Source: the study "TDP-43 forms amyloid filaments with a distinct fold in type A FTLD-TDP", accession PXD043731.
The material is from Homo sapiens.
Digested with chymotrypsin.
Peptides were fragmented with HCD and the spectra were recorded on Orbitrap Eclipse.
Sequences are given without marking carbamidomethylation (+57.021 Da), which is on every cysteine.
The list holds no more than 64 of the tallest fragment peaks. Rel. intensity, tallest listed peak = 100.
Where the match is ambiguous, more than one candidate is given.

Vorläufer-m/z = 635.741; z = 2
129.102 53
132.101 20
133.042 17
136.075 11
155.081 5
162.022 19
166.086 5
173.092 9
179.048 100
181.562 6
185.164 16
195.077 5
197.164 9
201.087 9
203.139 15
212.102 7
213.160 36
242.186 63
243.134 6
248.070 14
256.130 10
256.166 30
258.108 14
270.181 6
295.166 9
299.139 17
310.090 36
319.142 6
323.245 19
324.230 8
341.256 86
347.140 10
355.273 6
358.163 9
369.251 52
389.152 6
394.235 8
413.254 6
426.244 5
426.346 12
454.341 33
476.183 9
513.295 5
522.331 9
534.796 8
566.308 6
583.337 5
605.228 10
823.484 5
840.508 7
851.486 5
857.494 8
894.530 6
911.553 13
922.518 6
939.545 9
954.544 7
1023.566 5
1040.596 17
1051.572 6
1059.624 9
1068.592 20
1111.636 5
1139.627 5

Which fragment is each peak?
179.048: y1 | 310.090: y2 | 133.042: immonium C(cam) | 248.070: b2 | 347.140: b3 | 605.228: b5 | 476.183: b4 | 319.142: a3

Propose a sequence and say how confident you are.
SCVEEVDAAMC
How sure: very strong, 99%

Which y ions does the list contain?
y1 and y2.

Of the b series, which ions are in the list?
b2, b3, b4 and b5.

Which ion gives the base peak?
For m/z 179.048, the assignment is y1: the last residue (C), charge 1+.

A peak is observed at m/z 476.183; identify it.
m/z 476.183 is due to b4, that is, the first 4 residues (SCVE), charge 1+.